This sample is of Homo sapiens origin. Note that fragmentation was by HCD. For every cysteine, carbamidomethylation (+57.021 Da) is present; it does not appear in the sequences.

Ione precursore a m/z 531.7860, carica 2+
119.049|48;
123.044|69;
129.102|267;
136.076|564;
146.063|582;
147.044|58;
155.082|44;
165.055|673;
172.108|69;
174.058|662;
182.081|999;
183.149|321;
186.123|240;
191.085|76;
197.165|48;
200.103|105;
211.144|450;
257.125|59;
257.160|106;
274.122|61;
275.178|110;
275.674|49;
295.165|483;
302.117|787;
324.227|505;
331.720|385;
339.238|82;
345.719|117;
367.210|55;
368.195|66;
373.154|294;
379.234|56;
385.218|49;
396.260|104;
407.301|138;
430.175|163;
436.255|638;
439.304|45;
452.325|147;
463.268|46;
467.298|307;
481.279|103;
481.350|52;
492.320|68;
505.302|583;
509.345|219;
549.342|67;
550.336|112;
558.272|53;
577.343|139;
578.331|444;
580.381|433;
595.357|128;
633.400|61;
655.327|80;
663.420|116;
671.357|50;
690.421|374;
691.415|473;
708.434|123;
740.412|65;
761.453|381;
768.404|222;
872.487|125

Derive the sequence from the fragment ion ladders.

With a charge of 2+, the precursor at m/z 531.7860 amounts to 1061.557 Da as a neutral molecule.

y series, read from the C-terminus, beginning at water plus a proton (19.018):
y1 182.081: +163.063 = Y
y2 295.165: +113.084 = L/I
y4 505.302: +210.137 = possibly L/I + P
y5 633.400: +128.098 = K
y6 690.421: +57.021 = G
y7 761.453: +71.032 = A
What remains between the final y ion and the whole peptide (MH+)? 301.11 = possibly D + W

b ions read from the N-terminal end; the starting point is a proton (1.007):
b1 174.058: +173.051 = M with the terminal +42.01
b2 302.117: +128.059 = Q
b3 373.154: +71.037 = A
b4 430.175: +57.021 = G
b5 558.272: +128.097 = K
b6 655.327: +97.055 = P
b7 768.404: +113.077 = L/I
Delta (MH+ - H2O - last b): 276.15 = possibly L/I + Y

The peptide in the match is [Acetyl]-MQAGKPILY, at 1061.558 Da by calculation. These steps cannot tell L from I.

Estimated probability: 99%
Annotation:
- y1, 182.081
- y2, 295.165
- y4, 505.302
- y5, 633.400
- y6, 690.421
- y7, 761.453
- b1, 174.058
- b2, 302.117
- b3, 373.154
- b4, 430.175
- b5, 558.272
- b6, 655.327
- b7, 768.404
- y8-NH3, 872.487
- a1, 146.063
- a2, 274.122
- a7, 740.412
- int. QA-CO, 172.108
- int. PI-CO, 183.149
- int. GK, 186.123
- int. QA, 200.103
- int. PI, 211.144
- int. QAG, 257.125
- int. AGK, 257.160
- int. PIL, 324.227
- int. KPI, 339.238
- int. QAGK, 385.218
- int. GKPI, 396.260
- int. KPIL, 452.325
- imm(Y), 136.076